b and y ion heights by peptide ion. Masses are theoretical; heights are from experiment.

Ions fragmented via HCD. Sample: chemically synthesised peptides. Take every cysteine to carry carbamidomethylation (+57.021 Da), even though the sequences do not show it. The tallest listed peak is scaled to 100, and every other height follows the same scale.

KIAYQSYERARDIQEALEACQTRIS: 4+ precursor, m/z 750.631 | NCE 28
106.050 [4.28] y1,
219.134 [3.46] y2,
242.186 [5.58] b2,
375.235 [3.66] y3,
382.690 [5.32] y6^2+,
418.208 [3.44] y7^2+,
476.283 [9.40] y4,
476.287 [9.40] b4,
482.729 [2.73] y8^2+,
494.588 [6.56] b12^3+,
604.341 [14.88] y5,
604.345 [14.88] b5,
617.983 [3.53] b15^3+,
641.662 [20.40] b16^3+,
679.357 [13.32] b17^3+,
722.371 [28.30] b18^3+,
746.050 [6.94] b19^3+,
764.372 [18.37] y6,
799.392 [5.49] y20^3+,
799.394 [5.49] b20^3+,
835.409 [23.89] y7,
842.078 [3.52] y21^3+,
842.080 [3.52] b21^3+,
896.433 [10.05] y22^3+,
920.112 [100.00] y23^3+,
926.471 [4.77] b15^2+,
957.807 [66.80] y24^3+,
961.990 [12.21] b16^2+,
964.452 [14.38] y8,
965.491 [8.91] b24^3+,
1009.016 [4.76] y17^2+,
1018.532 [8.97] b17^2+,
1083.053 [11.15] b18^2+,
1118.572 [5.01] b19^2+,
1198.585 [2.65] y20^2+,
1198.587 [2.65] b20^2+

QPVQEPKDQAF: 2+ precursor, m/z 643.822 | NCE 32
166.086 [67.38] y1,
226.119 [5.53] b2,
237.123 [23.84] y2,
325.187 [32.18] b3,
461.735 [5.91] b8^2+,
561.283 [9.57] b10^2+,
608.304 [6.24] y5,
679.341 [5.93] b6,
705.357 [100.00] y6,
834.399 [15.33] y7,
962.458 [7.16] y8,
1061.526 [13.83] y9

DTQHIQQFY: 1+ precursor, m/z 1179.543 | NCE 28
182.081 [0.56] y1,
329.150 [2.57] y2,
345.140 [2.23] b3,
457.208 [1.91] y3,
482.199 [100.00] b4,
585.267 [2.60] y4,
595.283 [88.48] b5,
698.351 [1.79] y5,
723.342 [52.39] b6,
835.410 [20.35] y6,
851.401 [49.56] b7,
963.468 [2.62] y7,
998.469 [38.84] b8,
1064.516 [3.90] y8

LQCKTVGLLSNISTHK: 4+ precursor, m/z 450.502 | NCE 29
147.113 [13.16] y1,
236.629 [3.42] y4^2+,
242.150 [24.96] b2,
284.172 [16.37] y2,
293.171 [6.32] y5^2+,
350.193 [4.78] y6^2+,
385.219 [16.47] y3,
390.228 [1.82] y11^3+,
393.709 [14.47] y7^2+,
394.210 [9.44] b7^2+,
402.181 [4.48] b3,
450.251 [63.67] y8^2+,
450.752 [46.07] b8^2+,
472.251 [100.00] y4,
506.793 [2.05] y9^2+,
507.294 [6.74] b9^2+,
519.952 [9.16] y14^3+,
530.276 [2.87] b4,
535.304 [21.35] y10^2+,
550.810 [8.75] b10^2+,
551.631 [4.72] b15^3+,
562.638 [4.25] y15^3+,
584.838 [5.47] y11^2+,
585.336 [26.93] y5,
607.832 [4.25] b11^2+,
631.323 [10.35] b5,
635.362 [2.28] y12^2+,
664.374 [1.72] b12^2+,
699.378 [21.84] y6,
730.392 [4.06] b6,
786.410 [50.88] y7,
787.413 [29.74] b7,
899.495 [13.35] y8,
900.497 [18.91] b8,
1013.581 [2.76] b9,
1069.600 [1.58] y10,
1100.613 [2.29] b10

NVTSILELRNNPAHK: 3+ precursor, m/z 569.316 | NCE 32
147.113 [11.52] y1,
214.119 [17.07] b2,
284.172 [13.92] y2,
475.270 [8.03] y8^2+,
539.791 [3.50] y9^2+,
596.333 [15.31] y10^2+,
680.347 [4.05] y6,
696.391 [22.84] y12^2+,
746.915 [100.00] y13^2+,
796.449 [3.44] y14^2+

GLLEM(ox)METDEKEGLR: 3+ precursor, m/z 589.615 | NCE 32
171.113 [46.04] b2,
175.119 [17.66] y1,
284.197 [14.58] b3,
301.685 [4.63] y5^2+,
345.224 [28.34] y3,
366.206 [17.05] y6^2+,
413.239 [3.67] b4,
423.719 [3.42] y7^2+,
474.267 [37.84] y4,
538.765 [22.18] y9^2+,
602.362 [18.69] y5,
604.285 [55.18] y10^2+,
677.802 [100.00] y11^2+,
731.405 [26.54] y6,
742.324 [83.59] y12^2+,
798.866 [62.89] y13^2+,
846.432 [24.34] y7,
947.479 [45.97] y8,
1076.522 [30.10] y9,
1207.562 [28.37] y10,
1354.598 [2.90] y11

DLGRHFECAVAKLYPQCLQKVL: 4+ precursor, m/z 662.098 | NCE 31
132.102 [18.77] y1,
229.118 [10.84] b2,
231.170 [29.61] y2,
290.154 [4.85] b5^2+,
359.265 [14.75] y3,
363.688 [12.39] b6^2+,
428.209 [41.36] b7^2+,
442.241 [5.57] b4,
487.324 [3.01] y4,
493.279 [31.20] y8^2+,
499.926 [7.17] b13^3+,
508.224 [30.83] b8^2+,
543.743 [49.61] b9^2+,
554.280 [25.34] b14^3+,
574.810 [4.61] y9^2+,
579.300 [36.01] b5,
593.277 [34.13] b10^2+,
600.408 [4.56] y5,
628.796 [20.40] b11^2+,
629.317 [100.00] b16^3+,
682.661 [28.54] b17^3+,
692.843 [19.54] b12^2+,
720.356 [9.98] b18^3+,
726.368 [9.06] b6,
730.918 [11.05] y12^2+,
749.385 [34.50] b13^2+,
760.439 [14.31] y6,
763.042 [19.38] b19^3+,
780.453 [9.80] y13^2+,
806.424 [26.46] y20^3+,
815.971 [6.42] y14^2+,
830.917 [47.83] b14^2+,
838.763 [5.98] b21^3+,
888.497 [4.05] y7,
895.986 [12.65] y15^2+,
943.473 [16.08] b16^2+,
960.508 [4.94] y16^2+,
985.550 [22.29] y8,
1023.488 [16.75] b17^2+,
1080.030 [13.71] b18^2+,
1144.059 [12.18] b19^2+,
1148.613 [5.08] y9,
1185.547 [4.49] b10,
1256.584 [4.51] b11

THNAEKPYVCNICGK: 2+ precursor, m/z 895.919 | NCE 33
147.113 [4.38] y1,
204.134 [12.60] y2,
239.114 [85.55] b2,
353.157 [33.30] b3,
364.165 [57.57] y3,
424.194 [28.17] b4,
477.249 [8.83] y4,
553.237 [43.21] b5,
591.292 [9.22] y5,
600.777 [2.87] b10^2+,
619.805 [1.76] y10^2+,
657.798 [10.14] b11^2+,
681.331 [19.69] b6,
714.340 [5.15] b12^2+,
751.323 [27.93] y6,
776.866 [14.65] y13^2+,
778.384 [3.04] b7,
794.356 [2.23] b13^2+,
845.395 [13.68] y14^2+,
850.391 [13.48] y7,
941.448 [4.58] b8,
1013.454 [5.41] y8,
1040.516 [9.50] b9,
1110.507 [100.00] y9,
1200.547 [3.47] b10,
1238.602 [23.19] y10,
1314.590 [4.83] b11,
1367.645 [11.90] y11,
1427.674 [7.56] b12,
1438.682 [14.17] y12,
1552.725 [18.49] y13,
1587.704 [3.24] b13

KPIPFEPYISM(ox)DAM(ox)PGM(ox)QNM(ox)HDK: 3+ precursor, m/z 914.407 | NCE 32
147.113 [7.95] y1,
226.155 [25.27] b2,
262.140 [15.62] y2,
339.239 [100.00] b3,
399.199 [15.86] y3,
405.231 [5.56] b7^2+,
436.292 [3.40] b4,
468.189 [2.99] y7^2+,
496.700 [4.10] y8^2+,
543.305 [4.90] b9^2+,
545.226 [74.22] y9^2+,
546.234 [30.93] y4,
583.360 [7.79] b5,
586.821 [3.27] b10^2+,
618.744 [6.54] y10^2+,
654.263 [2.57] y11^2+,
660.277 [11.42] y5,
712.403 [40.36] b6,
717.852 [22.24] b12^2+,
753.371 [10.30] b13^2+,
788.336 [10.39] y6,
826.889 [3.64] b14^2+,
935.371 [6.62] y7,
972.519 [31.59] b8,
992.392 [8.13] y8,
1085.603 [54.00] b9,
1089.445 [91.80] y9,
1098.494 [3.47] b19^2+,
1201.992 [3.25] y20^2+,
1236.481 [7.28] y10,
1307.518 [4.39] y11,
1434.697 [5.14] b12,
1505.734 [6.26] b13,
1652.770 [4.18] b14

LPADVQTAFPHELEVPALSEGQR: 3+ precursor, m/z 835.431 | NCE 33
175.119 [12.82] y1,
211.144 [19.67] b2,
282.181 [10.73] b3,
360.199 [8.50] y3,
397.208 [15.04] b4,
429.227 [10.64] y8^2+,
489.242 [2.29] y4,
496.277 [6.84] b5,
576.274 [9.90] y5,
589.304 [10.27] b11^2+,
653.825 [17.55] b12^2+,
689.358 [7.66] y6,
710.367 [6.76] b13^2+,
760.395 [8.30] y7,
774.888 [8.46] b14^2+,
781.402 [12.85] y14^2+,
796.420 [6.47] b8,
824.422 [4.32] b15^2+,
854.936 [3.70] y15^2+,
857.448 [100.00] y8,
890.455 [5.28] y16^2+,
943.488 [6.98] b9,
956.516 [18.21] y9,
1085.559 [16.05] y10,
1147.574 [10.39] y21^2+,
1198.643 [16.88] y11,
1327.685 [10.82] y12,
1464.744 [3.59] y13,
1561.797 [8.32] y14